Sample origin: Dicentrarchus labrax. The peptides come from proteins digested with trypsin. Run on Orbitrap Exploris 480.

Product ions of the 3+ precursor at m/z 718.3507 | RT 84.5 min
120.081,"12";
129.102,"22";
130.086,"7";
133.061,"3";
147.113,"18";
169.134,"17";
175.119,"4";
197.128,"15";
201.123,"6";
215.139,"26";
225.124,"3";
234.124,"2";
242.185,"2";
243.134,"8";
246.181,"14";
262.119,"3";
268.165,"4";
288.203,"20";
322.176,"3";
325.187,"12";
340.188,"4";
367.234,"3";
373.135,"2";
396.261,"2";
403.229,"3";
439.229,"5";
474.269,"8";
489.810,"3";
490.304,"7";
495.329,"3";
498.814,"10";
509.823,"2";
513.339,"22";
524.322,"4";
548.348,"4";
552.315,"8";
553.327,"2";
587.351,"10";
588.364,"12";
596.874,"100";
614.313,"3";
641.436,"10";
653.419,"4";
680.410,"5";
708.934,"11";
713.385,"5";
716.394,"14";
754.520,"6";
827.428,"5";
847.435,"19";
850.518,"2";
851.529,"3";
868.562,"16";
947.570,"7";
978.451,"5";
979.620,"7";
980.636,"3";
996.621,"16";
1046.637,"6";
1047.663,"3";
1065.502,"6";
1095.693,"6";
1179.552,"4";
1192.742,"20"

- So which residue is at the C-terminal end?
  The residue is arginine (R).

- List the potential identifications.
  LKDADAVNFNSMMEIADLR
Certainty: near certain, 99%

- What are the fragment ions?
  y1 (175.119); y2 (288.203); y3 (403.229); y4 (474.269); y5 (587.351); y6 (716.394); y7 (847.435); y9 (1065.502); y10 (1179.552); b2 (242.185); b6 (614.313); b7 (713.385); b8 (827.428); b3-NH3 (340.188); immonium F (120.081)